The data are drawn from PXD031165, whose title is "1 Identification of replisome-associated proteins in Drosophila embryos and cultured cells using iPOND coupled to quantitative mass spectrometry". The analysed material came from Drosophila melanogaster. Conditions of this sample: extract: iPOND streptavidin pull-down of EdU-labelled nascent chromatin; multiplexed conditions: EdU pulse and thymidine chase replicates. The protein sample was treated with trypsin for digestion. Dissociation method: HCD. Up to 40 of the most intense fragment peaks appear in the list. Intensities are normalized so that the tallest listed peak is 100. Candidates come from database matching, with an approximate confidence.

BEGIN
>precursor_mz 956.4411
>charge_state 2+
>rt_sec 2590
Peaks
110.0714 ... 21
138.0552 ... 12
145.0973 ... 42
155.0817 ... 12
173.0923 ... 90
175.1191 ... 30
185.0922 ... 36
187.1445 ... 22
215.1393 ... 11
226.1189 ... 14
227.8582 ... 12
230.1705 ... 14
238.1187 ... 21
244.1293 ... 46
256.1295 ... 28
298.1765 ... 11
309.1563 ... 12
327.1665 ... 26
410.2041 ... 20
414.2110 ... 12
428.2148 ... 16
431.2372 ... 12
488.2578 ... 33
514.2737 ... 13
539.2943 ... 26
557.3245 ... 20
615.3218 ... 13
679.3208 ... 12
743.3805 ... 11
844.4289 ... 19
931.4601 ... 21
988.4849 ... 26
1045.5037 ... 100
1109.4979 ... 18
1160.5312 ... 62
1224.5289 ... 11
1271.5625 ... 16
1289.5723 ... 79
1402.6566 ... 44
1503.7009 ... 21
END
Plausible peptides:
* TAATTLEDGGSTQTM[Oxidation]QQR - 90%
Molecular formula: C74H126N24O33S
Theoretical neutral mass: 1910.8640 Da
Share of listed intensity explained: 70%
Cleavages seen: 7 of 17
Measured neutral mass: 1910.868 Da
Order not fixed by the main ion series: T1-A2, T4-E7, G9-Q13, T14-M15
Fragment annotation: [(145.0973, "a2"), (155.0817, "b2-H2O"), (173.0923, "b2"), (175.1191, "y1"), (226.1189, "b3-H2O"), (244.1293, "b3"), (327.1665, "b4-H2O"), (414.2110, "y3-NH3"), (428.2148, "b5-H2O"), (431.2372, "y3"), (514.2737, "y4-CH4SO"), (615.3218, "y5-CH4SO"), (679.3208, "y5"), (743.3805, "y6-CH4SO"), (844.4289, "y7-CH4SO"), (931.4601, "y8-CH4SO"), (988.4849, "y9-CH4SO"), (1045.5037, "y10-CH4SO"), (1109.4979, "y10"), (1160.5312, "y11-CH4SO"), (1224.5289, "y11"), (1289.5723, "y12-CH4SO"), (1402.6566, "y13-CH4SO"), (1503.7009, "y14-CH4SO")]